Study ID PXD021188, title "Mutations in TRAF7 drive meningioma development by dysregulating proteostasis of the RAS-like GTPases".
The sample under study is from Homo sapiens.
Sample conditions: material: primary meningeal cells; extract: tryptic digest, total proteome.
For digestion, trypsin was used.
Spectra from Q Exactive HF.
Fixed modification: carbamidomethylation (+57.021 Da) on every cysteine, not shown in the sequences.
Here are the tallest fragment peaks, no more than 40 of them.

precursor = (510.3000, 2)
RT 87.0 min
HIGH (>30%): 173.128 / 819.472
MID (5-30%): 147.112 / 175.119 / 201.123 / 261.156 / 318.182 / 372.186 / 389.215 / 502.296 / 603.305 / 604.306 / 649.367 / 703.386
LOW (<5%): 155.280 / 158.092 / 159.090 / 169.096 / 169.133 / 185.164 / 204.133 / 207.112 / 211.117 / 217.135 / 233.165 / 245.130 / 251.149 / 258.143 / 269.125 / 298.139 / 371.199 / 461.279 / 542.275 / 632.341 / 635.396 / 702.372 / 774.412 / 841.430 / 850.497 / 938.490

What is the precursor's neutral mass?
1018.585 Da; that is (m/z − 1.00728) times 2.

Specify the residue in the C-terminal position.
K, that is, lysine.

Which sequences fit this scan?
TVGLFLQGGK
How sure: almost certain, 99%
Alternatives: none in contention

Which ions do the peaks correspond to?
y1 147.112, y2 204.133, y3 261.156, y4 389.215, y5 502.296, y6 649.367, y8 819.472, b2 201.123, b3 258.143, y4-NH3 372.186, y6-NH3 632.341, a2 173.128, int(GLF) 318.182

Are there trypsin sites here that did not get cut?
There are none.

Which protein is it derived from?
Glycerol-3-phosphate dehydrogenase, mitochondrial (GPD2, P43304), residues 464 to 473.

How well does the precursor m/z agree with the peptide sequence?
From the calculated m/z, 510.2978, an error of +4.2 ppm follows.

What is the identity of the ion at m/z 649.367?
The ion y6 gives the peak at m/z 649.367; it corresponds to the last 6 residues (FLQGGK), charge 1+.